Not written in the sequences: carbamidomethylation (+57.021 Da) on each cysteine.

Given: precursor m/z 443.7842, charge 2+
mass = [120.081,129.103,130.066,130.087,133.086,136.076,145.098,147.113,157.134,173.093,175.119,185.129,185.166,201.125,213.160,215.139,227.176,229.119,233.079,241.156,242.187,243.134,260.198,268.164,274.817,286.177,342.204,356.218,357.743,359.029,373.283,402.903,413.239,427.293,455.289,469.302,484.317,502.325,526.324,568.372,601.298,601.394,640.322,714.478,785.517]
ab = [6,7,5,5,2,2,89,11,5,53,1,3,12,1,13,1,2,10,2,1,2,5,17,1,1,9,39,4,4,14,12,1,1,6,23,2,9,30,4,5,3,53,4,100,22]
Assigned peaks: y1 at 147.113; y2 at 260.198; y3 at 373.283; y4 at 502.325; y5 at 601.394; y6 at 714.478; y6^2 at 357.743; y7 at 785.517; b2 at 173.093; b3 at 286.177; y1-18 at 129.103; y1-17 at 130.087; y2-18 at 242.187; y4-18 at 484.317; b3-18 at 268.164; a2 at 145.098; int(AL-28) at 157.134; int(AL) at 185.129; int(LV-28) at 185.166; int(VE-28) at 201.125; int(LV) at 213.160; int(EL-28) at 215.139; int(LL) at 227.176; int(VE) at 229.119; int(EL) at 243.134; int(LVE) at 342.204; int(ELL) at 356.218; int(ALVE) at 413.239; int(LVEL) at 455.289
Best match: TALVELLK
ID confidence: 99%
Mods: none
Calculated mass: 885.5535 Da
Intensity explained: 90%
From protein: Albumin (ALB, P02769)
Residues: 550-557
Organism: Bos taurus
Precursor neutral mass: 885.554 Da
Order taken from the database: none

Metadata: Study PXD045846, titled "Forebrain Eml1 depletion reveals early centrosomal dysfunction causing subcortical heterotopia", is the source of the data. The specimen is from Mus musculus. Sample conditions: strain: Neuro2A; material: cells; genotype: BioID-EML1 T243A mutant; treatment: biotin; dose: 0.05 mM; extract: streptavidin pull-down of biotinylated proteins. The proteins underwent trypsin digestion. Instrument: Q Exactive, HCD.